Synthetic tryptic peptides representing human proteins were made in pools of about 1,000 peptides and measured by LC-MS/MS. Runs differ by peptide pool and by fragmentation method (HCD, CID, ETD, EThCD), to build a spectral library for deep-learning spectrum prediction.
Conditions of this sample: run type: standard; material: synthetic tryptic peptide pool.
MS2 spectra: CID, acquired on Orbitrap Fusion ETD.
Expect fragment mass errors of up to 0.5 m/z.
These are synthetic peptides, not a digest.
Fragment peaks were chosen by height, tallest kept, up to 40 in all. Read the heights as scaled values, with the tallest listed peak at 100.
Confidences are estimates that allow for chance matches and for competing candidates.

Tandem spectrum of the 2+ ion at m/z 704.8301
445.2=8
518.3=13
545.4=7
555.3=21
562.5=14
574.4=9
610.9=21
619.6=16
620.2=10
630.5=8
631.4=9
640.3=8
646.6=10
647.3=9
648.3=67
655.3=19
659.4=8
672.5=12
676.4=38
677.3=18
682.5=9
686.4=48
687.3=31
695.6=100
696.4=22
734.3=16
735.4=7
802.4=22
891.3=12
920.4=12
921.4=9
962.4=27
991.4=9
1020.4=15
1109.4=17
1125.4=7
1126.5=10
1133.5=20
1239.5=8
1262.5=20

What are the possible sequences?
IGEFC[+57.0215]FHEIEK
Reliability: firm

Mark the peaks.
695.6: p-H2O 2+
648.3: y10 2+
962.4: y7
802.4: y6
555.3: y8 2+
610.9: y9-H2O 2+
1133.5: b9
1262.5: b10
655.3: y5
1109.4: y8
1020.4: b8
518.3: y4
891.3: b7
620.2: y9 2+

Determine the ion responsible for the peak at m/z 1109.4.
What appears at m/z 1109.4 is y8, namely the last 8 residues (FCFHEIEK), charge 1+.